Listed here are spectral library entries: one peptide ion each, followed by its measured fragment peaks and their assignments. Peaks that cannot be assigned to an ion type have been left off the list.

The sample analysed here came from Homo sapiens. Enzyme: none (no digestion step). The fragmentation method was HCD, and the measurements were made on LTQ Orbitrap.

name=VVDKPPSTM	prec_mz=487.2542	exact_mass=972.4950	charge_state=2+
150.058 (134)[y1] 171.148 (712)[a2]
199.143 (228)[b2] 478.247 (90)[prec-H2O²⁺]
532.241 (694)[y5] 660.338 (110)[y6]
775.362 (999)[y7] 874.430 (259)[y8]
//
Reliability: secure, 99%

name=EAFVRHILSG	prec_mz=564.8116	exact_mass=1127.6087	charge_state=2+
110.071 (30)[imm H] 120.080 (116)[imm F]
163.071 (249)[y2] 173.091 (170)[a2]
173.127 (26)[internal-LS-CO] 183.076 (69)[b2-H2O]
199.180 (47)[internal-IL-CO] 201.086 (171)[b2]
201.123 (167)[internal-LS] 223.154 (24)[internal-HI-CO]
227.174 (62)[internal-IL] 251.149 (42)[internal-HI]
258.144 (42)[y3-H2O] 276.154 (192)[y3]
314.205 (22)[internal-ILS] 348.154 (89)[b3]
361.689 (132)[b6-H2O²⁺] 370.694 (329)[b6²⁺]
371.227 (17)[y4-H2O] 389.238 (22)[y4]
418.230 (345)[b7-H2O²⁺] 427.236 (761)[b7²⁺]
464.770 (181)[y8²⁺] 474.772 (252)[b8-H2O²⁺]
483.778 (721)[b8²⁺] 491.284 (18)[y9-H2O²⁺]
500.290 (86)[y9²⁺] 518.289 (225)[b9-H2O²⁺]
526.296 (48)[y5] 527.294 (262)[b9²⁺]
555.804 (674)[prec-H2O²⁺] 585.313 (33)[b5-H2O]
603.323 (123)[b5] 682.397 (207)[y6]
712.388 (43)[a6] 722.371 (383)[b6-H2O]
740.382 (999)[b6] 781.465 (227)[y7]
825.470 (101)[a7] 835.453 (141)[b7-H2O]
853.465 (548)[b7] 928.534 (305)[y8]
948.536 (34)[b8-H2O] 966.549 (154)[b8]
999.574 (30)[y9]
//
Reliability: secure, 99%

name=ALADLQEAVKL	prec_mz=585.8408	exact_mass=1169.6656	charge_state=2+
132.102 (64)[y1] 157.133 (999)[a2]
185.128 (608)[b2] 256.165 (77)[b3]
260.196 (336)[y2] 300.154 (79)[internal-LAD]
359.264 (57)[y3] 371.191 (127)[b4]
428.212 (53)[internal-ADLQ] 430.301 (55)[y4]
484.276 (70)[b5] 559.344 (99)[y5]
687.400 (161)[y6] 741.375 (51)[b7]
800.483 (197)[y7] 812.412 (58)[b8]
915.512 (371)[y8] 986.549 (946)[y9]
//
Reliability: secure, 99%

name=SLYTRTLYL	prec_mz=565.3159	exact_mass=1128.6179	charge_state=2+
132.102 (202)[y1] 136.075 (692)[imm Y]
173.128 (736)[a2] 187.143 (35)[internal-TL-CO]
201.123 (250)[b2] 215.138 (37)[internal-TL]
277.154 (45)[y2-H2O] 295.164 (307)[y2]
465.258 (37)[y7²⁺] 621.335 (47)[b5]
665.396 (59)[y5] 722.382 (69)[b6]
766.443 (300)[y6] 807.469 (85)[a7]
817.454 (35)[b7-H2O] 835.465 (459)[b7]
911.493 (50)[y7-H2O] 929.506 (999)[y7]
998.524 (208)[b8]
//
Reliability: secure, 99%

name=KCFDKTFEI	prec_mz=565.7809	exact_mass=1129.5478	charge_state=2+
120.081 (844)[imm F] 132.101 (358)[y1]
215.084 (251)[b2-NH3] 232.110 (291)[b2]
243.133 (626)[y2-H2O] 261.143 (216)[y2]
491.226 (241)[b8-H2O²⁺] 491.721 (355)[b8-NH3²⁺]
494.209 (237)[b4] 500.231 (562)[b8²⁺]
556.777 (194)[prec-H2O²⁺] 557.268 (871)[prec-NH3²⁺]
622.300 (212)[b5] 637.352 (234)[y5]
870.413 (215)[b7] 899.446 (524)[y7]
984.439 (180)[y8-H2O] 999.454 (380)[b8]
1002.456 (999)[y8]
//
Reliability: secure, 99%